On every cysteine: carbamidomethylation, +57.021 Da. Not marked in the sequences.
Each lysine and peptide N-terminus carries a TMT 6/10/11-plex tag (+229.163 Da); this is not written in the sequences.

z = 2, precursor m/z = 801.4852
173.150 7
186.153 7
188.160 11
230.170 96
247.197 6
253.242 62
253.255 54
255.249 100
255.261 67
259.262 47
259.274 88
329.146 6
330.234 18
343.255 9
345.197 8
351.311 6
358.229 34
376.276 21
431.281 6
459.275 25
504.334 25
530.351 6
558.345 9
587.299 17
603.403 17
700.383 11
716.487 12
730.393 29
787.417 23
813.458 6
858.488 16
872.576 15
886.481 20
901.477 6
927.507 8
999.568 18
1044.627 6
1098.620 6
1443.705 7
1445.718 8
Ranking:
  QTVGDGVLVQK: 0.99
Modifications: only the fixed ones; Chemical formula: C65[13C]8H126N16[15N]2O21; Mass error: +0.3 ppm; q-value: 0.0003; Source protein: Succinyl-CoA synthetase beta subunit (MGAL_10B005932, A0A8B6D7Z7); Residues: 152-162; Order not shown by the fragments: G4-D5
Peak assignments:
tag ion	230.170
VGDG internal	329.146
a1	330.234
b1	358.229
y1	376.276
a2	431.281
b2	459.275
y2	504.334
a3	530.351
b3	558.345
y3	603.403
y4	716.487
b5	730.393
b6	787.417
a7	858.488
y6	872.576
b7	886.481
b8	999.568
y8	1044.627

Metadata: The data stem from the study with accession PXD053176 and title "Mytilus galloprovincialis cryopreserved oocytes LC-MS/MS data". Sample source (organism): Mytilus galloprovincialis. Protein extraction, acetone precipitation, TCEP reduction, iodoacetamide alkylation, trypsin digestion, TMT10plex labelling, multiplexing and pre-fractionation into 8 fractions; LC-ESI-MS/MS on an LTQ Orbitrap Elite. The digesting enzyme was trypsin. Instrument = LTQ Orbitrap Elite.